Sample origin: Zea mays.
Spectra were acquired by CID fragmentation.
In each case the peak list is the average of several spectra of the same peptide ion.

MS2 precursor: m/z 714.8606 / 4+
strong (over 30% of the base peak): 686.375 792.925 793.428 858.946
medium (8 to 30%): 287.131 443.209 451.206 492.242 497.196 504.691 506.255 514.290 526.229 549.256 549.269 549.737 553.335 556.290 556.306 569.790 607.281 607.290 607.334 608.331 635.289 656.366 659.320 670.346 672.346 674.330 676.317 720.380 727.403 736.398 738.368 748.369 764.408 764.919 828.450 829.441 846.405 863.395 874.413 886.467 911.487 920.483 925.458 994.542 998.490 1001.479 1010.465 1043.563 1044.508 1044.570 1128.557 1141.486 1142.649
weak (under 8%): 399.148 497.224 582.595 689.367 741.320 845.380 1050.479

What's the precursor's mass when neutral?
Mass (neutral) 2855.413 Da, computed as (m/z − 1.00728) × 4.

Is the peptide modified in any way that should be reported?
No modification to report.

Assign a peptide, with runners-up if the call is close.
GGKNFMIDFMMGGVSAAVSKTAAAPIER
Estimated confidence: very strong

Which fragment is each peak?
287.131: y2-17 | 497.224: b9-17(2+) | 514.290: y4 | 607.290: a6 | 607.334: y12(2+) | 635.289: b6 | 656.366: y6 | 686.375: y14(2+) | 720.380: a7 | 727.403: y7 | 748.369: b7 | 764.408: y16(2+) | 764.919: y16(2+) 13C | 792.925: y17(2+) | 793.428: y17(2+) 13C | 828.450: y8 | 829.441: y8 13C | 845.380: b8-18 | 863.395: b8 | 1010.465: b9 | 1043.563: y10 | 1141.486: b10 | 1142.649: y11

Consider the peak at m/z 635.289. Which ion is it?
m/z 635.289 represents b6, namely the first 6 residues (GGKNFM), charge 1+.

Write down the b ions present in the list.
b6, b7, b8, b9 and b10.

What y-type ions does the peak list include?
y4, y6, y7, y8, y10, y11, y12, y14, y16 and y17.

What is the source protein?
ADP,ATP carrier protein 1, mitochondrial (ANT1, P04709), residues 83 to 110 (shared; other genes: 1).